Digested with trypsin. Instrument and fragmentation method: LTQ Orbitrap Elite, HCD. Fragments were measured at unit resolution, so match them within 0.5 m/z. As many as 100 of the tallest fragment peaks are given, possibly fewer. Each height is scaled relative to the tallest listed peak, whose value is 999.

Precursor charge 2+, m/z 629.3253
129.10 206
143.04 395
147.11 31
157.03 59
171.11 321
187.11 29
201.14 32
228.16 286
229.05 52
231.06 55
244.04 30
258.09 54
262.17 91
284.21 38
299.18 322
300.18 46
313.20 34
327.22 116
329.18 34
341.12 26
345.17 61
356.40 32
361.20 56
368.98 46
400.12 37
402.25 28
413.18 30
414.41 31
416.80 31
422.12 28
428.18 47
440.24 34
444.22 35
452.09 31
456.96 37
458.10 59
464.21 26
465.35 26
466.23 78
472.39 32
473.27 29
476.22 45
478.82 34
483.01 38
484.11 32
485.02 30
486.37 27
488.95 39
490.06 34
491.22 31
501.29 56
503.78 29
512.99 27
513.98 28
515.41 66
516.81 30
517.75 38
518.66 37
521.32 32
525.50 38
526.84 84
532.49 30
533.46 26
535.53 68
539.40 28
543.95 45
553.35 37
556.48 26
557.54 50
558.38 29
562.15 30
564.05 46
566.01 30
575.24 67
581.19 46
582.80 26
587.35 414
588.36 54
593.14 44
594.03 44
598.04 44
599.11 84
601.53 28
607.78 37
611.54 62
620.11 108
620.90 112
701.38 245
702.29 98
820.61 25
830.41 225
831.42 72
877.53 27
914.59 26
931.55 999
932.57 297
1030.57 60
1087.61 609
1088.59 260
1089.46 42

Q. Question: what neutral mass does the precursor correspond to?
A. 1256.636 Da, from (m/z − 1.00728) × 2.

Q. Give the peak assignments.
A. y2 (262.17), y3 (361.20), y5 (587.35), y6 (701.38), y7 (830.41), y8 (931.55), y9 (1030.57), y10 (1087.61), b2 (171.11), b3 (228.16), b4 (327.22), b5 (428.18), b6-H2O (539.40), a2 (143.04), a4 (299.18), prec-H2O++ (620.11), y5 13C (588.36), y6 13C (702.29), y7 13C (831.42), y8 13C (932.57), y10 13C (1088.59)

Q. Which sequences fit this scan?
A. AVGVTENPEVSR
Assignment confidence: confident

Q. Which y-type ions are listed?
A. y2, y3, y5, y6, y7, y8, y9 and y10.

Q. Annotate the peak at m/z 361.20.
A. m/z 361.20 is labelled y3, which refers to the last 3 residues (VSR), charge 1+.

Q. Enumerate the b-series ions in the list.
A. b2, b3, b4 and b5.

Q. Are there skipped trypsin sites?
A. None present.